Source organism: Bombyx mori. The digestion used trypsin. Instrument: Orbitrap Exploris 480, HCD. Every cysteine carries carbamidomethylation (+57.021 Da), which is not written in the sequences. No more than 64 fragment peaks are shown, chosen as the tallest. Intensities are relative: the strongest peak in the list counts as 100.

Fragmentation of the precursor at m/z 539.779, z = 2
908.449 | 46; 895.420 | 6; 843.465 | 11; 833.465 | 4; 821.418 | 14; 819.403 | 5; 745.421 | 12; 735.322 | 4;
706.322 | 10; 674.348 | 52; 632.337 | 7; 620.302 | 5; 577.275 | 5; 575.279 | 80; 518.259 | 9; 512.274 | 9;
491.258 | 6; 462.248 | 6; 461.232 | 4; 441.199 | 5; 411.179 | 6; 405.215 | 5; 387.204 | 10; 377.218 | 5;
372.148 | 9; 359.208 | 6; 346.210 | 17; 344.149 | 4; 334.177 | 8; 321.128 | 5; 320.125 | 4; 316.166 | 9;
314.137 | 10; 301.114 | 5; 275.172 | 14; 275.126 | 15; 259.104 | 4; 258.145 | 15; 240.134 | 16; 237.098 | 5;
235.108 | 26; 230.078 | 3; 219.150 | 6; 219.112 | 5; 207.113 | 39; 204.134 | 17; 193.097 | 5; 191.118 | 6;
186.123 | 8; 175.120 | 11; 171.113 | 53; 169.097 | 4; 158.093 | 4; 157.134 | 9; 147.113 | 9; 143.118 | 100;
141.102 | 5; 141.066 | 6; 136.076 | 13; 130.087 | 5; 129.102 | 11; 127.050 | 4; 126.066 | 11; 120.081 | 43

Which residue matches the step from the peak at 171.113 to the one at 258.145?
The observed gap, 87.032, agrees with the residue mass of serine (S), 87.032.

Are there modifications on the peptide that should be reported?
Negative.

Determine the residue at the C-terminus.
Lysine, written K.

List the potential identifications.
AVSFVGGDAAGK - 99%

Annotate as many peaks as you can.
| m/z | ion |
|---|---|
| 120.081 | F immonium |
| 129.102 | y1-H2O |
| 130.087 | y1-NH3 |
| 143.118 | a2 |
| 147.113 | y1 |
| 171.113 | b2 |
| 186.123 | y2-H2O |
| 204.134 | y2 |
| 207.113 | int. SF-CO |
| 230.078 | int. GGD |
| 235.108 | int. SF |
| 240.134 | b3-H2O |
| 258.145 | b3 |
| 275.172 | y3 |
| 301.114 | int. GGDA |
| 316.166 | int. VSF-H2O |
| 334.177 | int. VSF |
| 346.210 | y4 |
| 377.218 | a4 |
| 387.204 | b4-H2O |
| 405.215 | b4 |
| 461.232 | y5 |
| 518.259 | y6 |
| 575.279 | y7 |
| 674.348 | y8 |
| 821.418 | y9 |
| 908.449 | y10 |

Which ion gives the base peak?
Ion: a2. m/z: 143.118. Corresponds to the first 2 residues (AV), charge 1+, minus CO.

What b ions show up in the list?
b2, b3 and b4.

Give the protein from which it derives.
Probable methylmalonate-semialdehyde/malonate-semialdehyde dehydrogenase [acylating], mitochondrial (A0A8R1WNM9), residues 244 to 255; the same sequence is also encoded elsewhere (other genes: 1).